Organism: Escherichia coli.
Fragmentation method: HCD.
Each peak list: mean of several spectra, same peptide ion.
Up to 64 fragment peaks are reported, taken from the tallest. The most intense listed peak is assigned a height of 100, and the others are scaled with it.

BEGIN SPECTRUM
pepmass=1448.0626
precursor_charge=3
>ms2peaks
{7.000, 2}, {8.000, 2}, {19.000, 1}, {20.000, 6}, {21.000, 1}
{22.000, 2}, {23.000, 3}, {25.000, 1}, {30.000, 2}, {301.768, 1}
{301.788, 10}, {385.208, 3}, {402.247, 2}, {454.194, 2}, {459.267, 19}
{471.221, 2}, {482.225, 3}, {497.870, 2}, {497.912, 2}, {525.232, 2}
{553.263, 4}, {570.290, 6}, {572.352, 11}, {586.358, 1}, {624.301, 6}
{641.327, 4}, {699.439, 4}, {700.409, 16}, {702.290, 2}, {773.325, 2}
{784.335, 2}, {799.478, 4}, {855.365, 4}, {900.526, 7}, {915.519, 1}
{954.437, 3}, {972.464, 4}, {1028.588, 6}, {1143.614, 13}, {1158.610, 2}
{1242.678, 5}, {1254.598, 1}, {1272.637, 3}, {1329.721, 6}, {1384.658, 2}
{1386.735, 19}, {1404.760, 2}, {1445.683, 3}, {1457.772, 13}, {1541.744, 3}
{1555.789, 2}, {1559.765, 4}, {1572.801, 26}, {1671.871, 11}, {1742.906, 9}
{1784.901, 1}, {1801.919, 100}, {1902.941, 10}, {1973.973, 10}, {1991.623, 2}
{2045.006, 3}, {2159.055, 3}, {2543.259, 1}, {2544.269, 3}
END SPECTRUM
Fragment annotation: y15 = 1572.801, y4 = 459.267, y13 = 1386.735, y6 = 700.409, y10 = 1143.614, y14 = 1457.772, y5 = 572.352, y18 = 1902.941, y19 = 1973.973, y17 = 1742.906, y8 = 900.526, y12 = 1329.721, y9 = 1028.588, y11 = 1242.678, y7 = 799.478, b33-H2O++ = 1541.744, y20 = 2045.006, y21 = 2159.055, y25 isotope = 2544.269, internal GEVV = 385.208, y3 = 402.247, y25 = 2543.259
Possible sequences:
- STAALAAATTVN(deam)GGTVHFKGEVVNAAC(cam)AVDAGSVDQTVQLGQVR (0.85)
- STAALAAATTVNGGTVHFKGEVVN(deam)AAC(cam)AVDAGSVDQTVQLGQVR (0.05)
Modified residues: deamidation on N12 and carbamidomethylation on C27
Chemical formula: C183H301N55O65S
Theoretical neutral mass: 4341.1659 Da
Bonds covered: 19 of 43
From protein: Type-1 fimbrial protein, A chain (fimA, P04128)
Position in protein: 18-61
Taxon: Escherichia coli